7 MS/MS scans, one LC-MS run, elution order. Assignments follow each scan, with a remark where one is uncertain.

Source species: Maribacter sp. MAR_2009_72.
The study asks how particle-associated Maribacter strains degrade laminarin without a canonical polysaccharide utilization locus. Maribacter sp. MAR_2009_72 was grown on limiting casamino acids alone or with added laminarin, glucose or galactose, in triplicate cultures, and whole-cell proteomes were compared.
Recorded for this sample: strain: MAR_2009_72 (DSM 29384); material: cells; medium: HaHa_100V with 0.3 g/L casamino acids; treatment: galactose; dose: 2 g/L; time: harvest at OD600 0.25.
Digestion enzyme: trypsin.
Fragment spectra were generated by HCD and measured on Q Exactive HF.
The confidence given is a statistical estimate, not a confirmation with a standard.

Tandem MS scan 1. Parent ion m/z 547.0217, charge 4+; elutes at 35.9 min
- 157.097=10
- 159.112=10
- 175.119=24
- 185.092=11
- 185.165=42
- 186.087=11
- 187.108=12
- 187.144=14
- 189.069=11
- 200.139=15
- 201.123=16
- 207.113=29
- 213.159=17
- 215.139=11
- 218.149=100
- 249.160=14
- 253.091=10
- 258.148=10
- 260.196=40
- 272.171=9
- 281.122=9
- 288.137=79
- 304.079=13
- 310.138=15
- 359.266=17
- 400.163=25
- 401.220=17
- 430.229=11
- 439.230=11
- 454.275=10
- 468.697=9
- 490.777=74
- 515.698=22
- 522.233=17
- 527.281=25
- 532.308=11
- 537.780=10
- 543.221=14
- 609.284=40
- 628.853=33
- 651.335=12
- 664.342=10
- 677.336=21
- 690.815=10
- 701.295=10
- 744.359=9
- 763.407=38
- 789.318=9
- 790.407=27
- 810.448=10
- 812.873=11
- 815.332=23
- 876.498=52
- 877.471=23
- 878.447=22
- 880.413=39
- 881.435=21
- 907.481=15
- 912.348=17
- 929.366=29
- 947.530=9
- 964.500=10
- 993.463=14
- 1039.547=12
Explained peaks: y2 +AK (218.149) | y4 +PD (430.229) | y5 +P (527.281) | y9²⁺ (490.777) | y11²⁺ +YI (628.853) | b3 +FDH (400.163) | b4 +E(me) (543.221) | b6 +TG (701.295) | b7 +N (815.332) | b8 +N (929.366) | y2-H2O (200.139) | y2-NH3 (201.123) | b8-NH3 (912.348) | int PPD (310.138) | int VRPT (454.275)
Rank 1: FDHE(me)TGNNYIVRPTPPDAK
Reliability: 0.85
Alternatives: something unlisted, probability 0.15

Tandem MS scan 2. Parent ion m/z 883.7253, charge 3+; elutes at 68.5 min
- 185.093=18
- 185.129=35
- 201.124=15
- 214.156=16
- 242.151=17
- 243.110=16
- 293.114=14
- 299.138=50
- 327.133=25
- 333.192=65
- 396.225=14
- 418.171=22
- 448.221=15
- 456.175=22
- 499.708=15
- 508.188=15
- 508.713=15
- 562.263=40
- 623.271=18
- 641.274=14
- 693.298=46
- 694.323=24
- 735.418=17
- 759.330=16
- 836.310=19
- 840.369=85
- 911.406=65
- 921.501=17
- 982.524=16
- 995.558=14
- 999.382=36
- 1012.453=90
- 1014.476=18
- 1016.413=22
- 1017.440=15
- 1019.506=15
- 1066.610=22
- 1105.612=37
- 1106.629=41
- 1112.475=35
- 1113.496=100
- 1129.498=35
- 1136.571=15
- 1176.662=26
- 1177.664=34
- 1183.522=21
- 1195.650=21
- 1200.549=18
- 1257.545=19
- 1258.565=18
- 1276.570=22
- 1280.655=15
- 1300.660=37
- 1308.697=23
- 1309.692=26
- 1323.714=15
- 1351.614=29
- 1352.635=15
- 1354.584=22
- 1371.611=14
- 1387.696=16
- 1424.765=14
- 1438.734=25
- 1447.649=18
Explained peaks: y2 +WK (333.192) | y3 +D (448.221) | y4 +N (562.263) | y5 +M (693.298) | y6 +F (840.369) | y7 +A (911.406) | y8 +T (1012.453) | y9 +T (1113.496) | y10 +Y (1276.570) | y12 +GN (1447.649) | b2 +QL (242.151) | b5 +M(ox)DH (641.274) | b8 +PDY (1016.413) | b8²⁺ (508.713) | b9 +L (1129.498) | b10 +A (1200.549) | b11 +G (1257.545) | b12 +N (1371.611) | y10-H2O (1258.565) | b5-H2O (623.271) | b7-NH3 (836.310) | b7-H2O²⁺ (418.171) | b8-NH3 (999.382) | b8-H2O²⁺ (499.708) | b9-NH3 (1112.475) | b10-NH3 (1183.522) | b12-NH3 (1354.584) | b13-NH3²⁺ (759.330) | a2 (214.156) | int LA (185.129) | int AGN (243.110) | int FMND (508.188)
Rank 1: QLM(ox)DHPDYLAGNYTTAFMNDWK at M+2
Reliability: 0.98

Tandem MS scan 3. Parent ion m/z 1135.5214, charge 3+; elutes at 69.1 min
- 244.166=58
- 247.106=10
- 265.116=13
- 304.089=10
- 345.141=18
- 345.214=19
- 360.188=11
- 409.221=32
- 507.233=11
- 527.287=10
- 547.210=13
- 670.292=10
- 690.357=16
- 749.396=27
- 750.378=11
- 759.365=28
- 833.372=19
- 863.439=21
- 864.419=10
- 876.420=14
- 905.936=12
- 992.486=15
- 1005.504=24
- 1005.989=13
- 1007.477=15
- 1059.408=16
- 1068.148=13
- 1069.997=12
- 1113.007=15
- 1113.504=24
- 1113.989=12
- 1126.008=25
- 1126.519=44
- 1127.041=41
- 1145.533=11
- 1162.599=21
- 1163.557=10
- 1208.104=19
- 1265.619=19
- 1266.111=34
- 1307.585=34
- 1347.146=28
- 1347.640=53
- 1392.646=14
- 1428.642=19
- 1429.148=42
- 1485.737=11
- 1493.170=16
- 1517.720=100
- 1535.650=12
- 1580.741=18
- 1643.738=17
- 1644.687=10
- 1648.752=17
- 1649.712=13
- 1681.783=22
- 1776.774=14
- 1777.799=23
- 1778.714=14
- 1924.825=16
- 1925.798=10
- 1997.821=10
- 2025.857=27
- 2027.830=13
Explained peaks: y3 +YAR (409.221) | y6 +PKD (749.396) | y7 +N (863.439) | y8 +E (992.486) | y10 +GL (1162.599) | y14 (1580.741) | y15 +T (1681.783) | y18²⁺ +SLK (1005.504) | y21²⁺ +YLE (1208.104) | y22²⁺ +D (1265.619) | y23²⁺ +Y (1347.146) | b5 (547.210) | int SQE (345.141) | y22²⁺ M+1 (1266.111) | y23²⁺ M+1 (1347.640)
Rank 1: AMSQEYYDYLESLKTGMTEGLENPKDYAR at M+2
Reliability: 0.90

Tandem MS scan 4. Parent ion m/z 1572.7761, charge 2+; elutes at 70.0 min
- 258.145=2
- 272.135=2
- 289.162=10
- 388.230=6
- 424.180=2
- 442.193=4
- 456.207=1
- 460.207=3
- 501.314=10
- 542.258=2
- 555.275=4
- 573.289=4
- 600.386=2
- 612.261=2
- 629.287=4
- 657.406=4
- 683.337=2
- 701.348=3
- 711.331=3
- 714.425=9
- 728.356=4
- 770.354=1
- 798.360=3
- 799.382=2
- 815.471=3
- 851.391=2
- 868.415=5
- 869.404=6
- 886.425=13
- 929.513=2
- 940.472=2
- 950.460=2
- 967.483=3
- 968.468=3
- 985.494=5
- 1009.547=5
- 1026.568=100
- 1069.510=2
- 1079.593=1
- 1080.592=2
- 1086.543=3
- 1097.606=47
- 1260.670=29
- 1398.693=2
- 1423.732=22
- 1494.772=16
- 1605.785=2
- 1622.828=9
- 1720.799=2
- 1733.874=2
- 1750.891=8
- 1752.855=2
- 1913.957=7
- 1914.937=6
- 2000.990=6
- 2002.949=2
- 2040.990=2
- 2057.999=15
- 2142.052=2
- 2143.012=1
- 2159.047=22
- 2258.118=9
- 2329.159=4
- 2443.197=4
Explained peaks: y2 +NR (289.162) | y3 +V (388.230) | y4 +L (501.314) | y5 +V (600.386) | y6 +G (657.406) | y7 +G (714.425) | y8 +T (815.471) | y9 +N (929.513) | y10 +P (1026.568) | y11 +A (1097.606) | y12 +Y (1260.670) | y13 +Y (1423.732) | y14 +A (1494.772) | y15 +Q (1622.828) | y16 +Q (1750.891) | y17 +Y (1913.957) | y18 +S (2000.990) | y19 +G (2057.999) | y20 +T (2159.047) | y21 +V (2258.118) | y22 +A (2329.159) | y23 +N (2443.197) | b3 +SAV (258.145) | b5 +SD (460.207) | b6 +L (573.289) | b7 +Q (701.348) | b9 +NA (886.425) | b10 +V (985.494) | b11 +T (1086.543) | b17 (1720.799) | y2-NH3 (272.135) | y10-NH3 (1009.547) | y11-H2O (1079.593) | y16-NH3 (1733.874) | y19-NH3 (2040.990) | b5-H2O (442.193) | b6-H2O (555.275) | b7-H2O (683.337) | b8-NH3 (798.360) | b9-H2O (868.415) | b9-NH3 (869.404) | b10-H2O (967.483) | b10-NH3 (968.468) | b11-NH3 (1069.510) | y11-H2O M+1 (1080.592)
Rank 1: SAVSDLQNAVTGSYQQAYYAPNTGGVLVNR at M+1
Reliability: 0.99

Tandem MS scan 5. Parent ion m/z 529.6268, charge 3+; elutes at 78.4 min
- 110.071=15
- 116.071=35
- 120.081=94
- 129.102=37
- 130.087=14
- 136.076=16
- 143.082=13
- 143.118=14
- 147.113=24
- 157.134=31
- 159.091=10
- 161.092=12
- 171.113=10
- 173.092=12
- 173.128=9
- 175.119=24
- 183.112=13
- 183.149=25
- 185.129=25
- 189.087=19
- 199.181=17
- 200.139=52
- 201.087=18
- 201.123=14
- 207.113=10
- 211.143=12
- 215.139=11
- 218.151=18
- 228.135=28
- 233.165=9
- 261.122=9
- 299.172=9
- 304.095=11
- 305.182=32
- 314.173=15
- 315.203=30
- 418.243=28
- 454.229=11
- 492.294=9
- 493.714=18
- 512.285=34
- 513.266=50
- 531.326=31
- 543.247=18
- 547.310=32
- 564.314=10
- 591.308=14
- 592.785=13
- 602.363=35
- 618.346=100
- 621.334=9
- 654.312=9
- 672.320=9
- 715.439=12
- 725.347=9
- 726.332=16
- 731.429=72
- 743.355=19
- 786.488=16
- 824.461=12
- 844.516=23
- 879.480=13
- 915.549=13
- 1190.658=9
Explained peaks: y1 +K (147.113) | y2 +A (218.151) | y3 +S (305.182) | y5 +EL (547.310) | y6 +A (618.346) | y7 +L (731.429) | y8 +L (844.516) | y9 +A (915.549) | b2 +NL (228.135) | b3 +A (299.172) | b6 +ETE(me) (672.320) | b7 +A (743.355) | y1-H2O (129.102) | y1-NH3 (130.087) | y2-NH3 (201.123) | b6-H2O (654.312) | b7-H2O (725.347) | b7-NH3 (726.332) | a2 (200.139) | int LAE (314.173)
Rank 1: NLAETE(me)ALLAELSAK
Reliability: 0.45
Alternatives: NLAE(me)TEALLAELSAK, probability 0.45
The site of the modification is ambiguous.

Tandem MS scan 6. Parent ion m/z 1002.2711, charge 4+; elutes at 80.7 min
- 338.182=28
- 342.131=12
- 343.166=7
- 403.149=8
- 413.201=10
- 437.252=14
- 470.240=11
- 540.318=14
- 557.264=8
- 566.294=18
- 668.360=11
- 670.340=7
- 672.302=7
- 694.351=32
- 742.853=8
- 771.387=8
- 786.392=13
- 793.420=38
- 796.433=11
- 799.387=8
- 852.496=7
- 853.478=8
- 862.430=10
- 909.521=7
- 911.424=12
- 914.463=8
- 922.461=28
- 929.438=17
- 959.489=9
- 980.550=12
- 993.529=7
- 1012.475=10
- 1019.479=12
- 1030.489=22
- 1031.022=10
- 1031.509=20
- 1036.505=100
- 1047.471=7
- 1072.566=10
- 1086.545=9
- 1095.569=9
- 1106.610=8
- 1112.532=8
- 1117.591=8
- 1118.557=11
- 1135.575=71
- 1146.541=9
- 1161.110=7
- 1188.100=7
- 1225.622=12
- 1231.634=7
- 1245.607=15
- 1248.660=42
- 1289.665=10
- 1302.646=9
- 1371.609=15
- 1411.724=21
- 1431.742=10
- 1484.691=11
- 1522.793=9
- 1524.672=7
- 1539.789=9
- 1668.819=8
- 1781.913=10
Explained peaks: y2 +YR (338.182) | y3 +V (437.252) | y4 +E (566.294) | y5 +Q (694.351) | y6 +V (793.420) | y7 +E (922.461) | y8 +N (1036.505) | y9 +V (1135.575) | y10 +L (1248.660) | y11 +Y (1411.724) | y12 +Q (1539.789) | b5 (470.240) | b7 +SD (672.302) | b10 +GSI (929.438) | b11 +T (1030.489) | b14 +PED (1371.609) | b15 +I (1484.691) | b17 +LA (1668.819) | b18 +I (1781.913) | y8-NH3 (1019.479) | y9-NH3 (1118.557) | y10-NH3 (1231.634) | b10-H2O (911.424) | b11-H2O (1012.475) | int PED (342.131) | int PLSD (413.201)
Rank 1: AGMPLSDGSITPEDILAIKGP(ox)SAVQQYLVNEVQEVYR at M+2
Reliability: 0.99

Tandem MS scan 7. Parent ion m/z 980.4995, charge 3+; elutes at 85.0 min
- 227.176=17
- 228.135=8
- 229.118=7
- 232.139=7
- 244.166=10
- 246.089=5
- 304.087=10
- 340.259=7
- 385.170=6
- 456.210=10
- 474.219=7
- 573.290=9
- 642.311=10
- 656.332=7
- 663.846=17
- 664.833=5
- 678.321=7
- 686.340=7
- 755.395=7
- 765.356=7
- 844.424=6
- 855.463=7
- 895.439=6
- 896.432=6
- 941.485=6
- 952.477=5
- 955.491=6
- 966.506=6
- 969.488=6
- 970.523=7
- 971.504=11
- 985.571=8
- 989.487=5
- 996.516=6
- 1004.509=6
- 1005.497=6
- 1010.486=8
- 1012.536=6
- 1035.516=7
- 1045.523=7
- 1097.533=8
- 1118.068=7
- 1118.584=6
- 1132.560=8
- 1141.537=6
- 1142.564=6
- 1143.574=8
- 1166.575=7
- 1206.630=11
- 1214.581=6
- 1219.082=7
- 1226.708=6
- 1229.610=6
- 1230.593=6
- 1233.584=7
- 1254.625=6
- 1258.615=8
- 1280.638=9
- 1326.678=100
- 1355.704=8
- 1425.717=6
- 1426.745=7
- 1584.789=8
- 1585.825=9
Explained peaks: y2 +GR (232.139) | y11 (1229.610) | y12 +P (1326.678) | y12²⁺ (663.846) | y13 +V (1425.717) | b5 (474.219) | b6 +V (573.290) | b12 (1143.574) | b13 +D (1258.615) | y19-H2O²⁺ (989.487) | b4-H2O (385.170) | b5-H2O (456.210) | b7-H2O (642.311) | b8-H2O (755.395)
Rank 1: ETTAAVSIVAAEDLAAVPSGNIEQQLQGR at M+1
Reliability: 0.45
Alternatives: something unlisted, probability 0.55